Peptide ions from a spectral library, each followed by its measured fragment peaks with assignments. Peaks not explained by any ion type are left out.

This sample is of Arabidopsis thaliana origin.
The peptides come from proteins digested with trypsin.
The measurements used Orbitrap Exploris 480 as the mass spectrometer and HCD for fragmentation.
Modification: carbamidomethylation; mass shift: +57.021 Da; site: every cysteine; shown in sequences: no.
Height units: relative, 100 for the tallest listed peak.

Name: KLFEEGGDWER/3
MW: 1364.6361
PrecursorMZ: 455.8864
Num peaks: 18
120.079 100 Imm-F
158.091 12 y1-NH3
159.089 83 Imm-W
175.116 79 y1
224.172 9 b2-H2O
237.108 18 y3-NH3(2+)
242.183 8 b2
286.147 9 y2-H2O
303.134 7 y4(2+)
304.157 54 y2
371.237 9 b3-H2O
389.249 13 b3
490.232 98 y3
500.281 9 b4-H2O
518.288 20 b4
605.258 39 y4
662.282 27 y5
719.295 32 y6
Confidence in the match: 99%

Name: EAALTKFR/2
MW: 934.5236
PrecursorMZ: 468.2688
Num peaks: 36
120.079 2 Imm-F
143.080 2 int. AA
157.107 2 y1-H2O
157.131 12 int. AL-CO
173.090 36 a2
175.116 19 y1
183.074 13 b2-H2O
185.126 5 int. AL
187.141 2 int. LT-CO
201.084 29 b2
215.135 3 int. LT
230.146 7 int. TK
254.110 7 b3-H2O
272.120 16 b3
276.164 8 y4(2+)
286.173 2 int. ALT
305.156 3 y2-NH3
322.183 18 y2
332.706 12 y5(2+)
359.218 4 y6-H2O(2+)
367.190 2 b4-H2O
368.225 15 y6(2+)
403.741 9 y7(2+)
433.251 2 y3-NH3
450.277 31 y3
459.257 32 parent-H2O(2+)
533.313 2 y4-H2O
534.297 8 y4-NH3
551.321 100 y4
646.395 2 y5-H2O
647.383 4 y5-NH3
664.404 40 y5
717.434 1 y6-H2O
718.413 4 y6-NH3
735.440 47 y6
806.472 7 y7
Confidence in the match: 99%